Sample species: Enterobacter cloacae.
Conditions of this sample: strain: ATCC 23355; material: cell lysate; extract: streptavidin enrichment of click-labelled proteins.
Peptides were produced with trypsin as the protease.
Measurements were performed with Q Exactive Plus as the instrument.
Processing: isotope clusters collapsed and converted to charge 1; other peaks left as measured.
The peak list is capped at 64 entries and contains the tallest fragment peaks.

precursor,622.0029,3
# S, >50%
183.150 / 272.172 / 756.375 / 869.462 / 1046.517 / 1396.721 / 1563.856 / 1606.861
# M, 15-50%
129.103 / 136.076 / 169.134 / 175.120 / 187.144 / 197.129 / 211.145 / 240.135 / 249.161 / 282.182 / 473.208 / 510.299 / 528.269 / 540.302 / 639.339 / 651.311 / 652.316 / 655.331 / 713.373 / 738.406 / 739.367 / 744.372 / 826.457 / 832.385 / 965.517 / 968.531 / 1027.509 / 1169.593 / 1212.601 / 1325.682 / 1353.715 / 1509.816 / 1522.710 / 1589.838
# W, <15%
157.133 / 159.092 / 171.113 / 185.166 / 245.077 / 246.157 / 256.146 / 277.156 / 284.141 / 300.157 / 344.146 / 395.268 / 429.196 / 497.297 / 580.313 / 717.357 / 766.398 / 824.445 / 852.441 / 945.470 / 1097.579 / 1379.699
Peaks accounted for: y(1)+ at 175.120; y(4)+ at 540.302; y(5)+ at 655.331; y(6)+ at 756.375; y(7)+ at 869.462; y(8)+ at 968.531; y(9)+ at 1097.579; y(10)+ at 1212.601; y(11)+ at 1325.682; y(12)+ at 1396.721; y(13)+ at 1509.816; y(14)+ at 1606.861; y(7)-NH3+ at 852.441; y(12)-NH3+ at 1379.699; y(14)-NH3+ at 1589.838; b(3)-H2O+ at 240.135; internal-PIA at 282.182; internal-ALD at 300.157; internal-DEV at 344.146; internal-LPIA at 395.268; internal-ALDE at 429.196; internal-PIALD at 510.299; internal-PIALDE at 639.339
Sequence: GSLPIALDEVITDGHK(+43.01)R
Match confidence: high
Runners-up: none
Mods: carbamylation on K16 | Chemical formula: C80H134N24O27 | Calculated mass: 1862.9850 Da | Intensity explained: 43% | Bond coverage: 12 of 16 | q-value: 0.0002 | Neutral mass: 1862.987 Da | Order taken from the database: G1-L3, G14-K16